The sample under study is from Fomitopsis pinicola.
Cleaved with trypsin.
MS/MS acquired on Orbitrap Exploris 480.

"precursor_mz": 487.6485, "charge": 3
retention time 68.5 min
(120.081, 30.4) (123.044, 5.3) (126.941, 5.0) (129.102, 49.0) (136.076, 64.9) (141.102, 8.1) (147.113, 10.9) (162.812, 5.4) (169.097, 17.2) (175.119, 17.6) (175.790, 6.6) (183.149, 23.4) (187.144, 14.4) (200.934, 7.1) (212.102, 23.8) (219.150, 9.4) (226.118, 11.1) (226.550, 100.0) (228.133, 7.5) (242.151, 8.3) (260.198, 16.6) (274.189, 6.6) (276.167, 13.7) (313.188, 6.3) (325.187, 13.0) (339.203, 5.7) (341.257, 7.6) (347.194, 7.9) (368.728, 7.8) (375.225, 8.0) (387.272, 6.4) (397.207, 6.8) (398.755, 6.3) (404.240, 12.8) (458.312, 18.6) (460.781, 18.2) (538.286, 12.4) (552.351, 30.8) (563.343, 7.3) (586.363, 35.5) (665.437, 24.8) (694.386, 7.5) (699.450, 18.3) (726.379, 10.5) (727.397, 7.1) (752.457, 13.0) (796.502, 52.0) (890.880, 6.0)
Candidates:
  KLVPNIPLQALVR - 99%
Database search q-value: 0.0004
Precursor neutral mass: 1459.924 Da
Order not fixed by the main ion series: K1-V3, P4-N5
Peaks accounted for:
175.119 y1
274.189 y2
313.188 internal LQA
325.187 internal PNI
339.203 internal PLQ
341.257 b3
387.272 y3
398.755 y7^2
458.312 y4
552.351 b5
586.363 y5
665.437 b6
699.450 y6
796.502 y7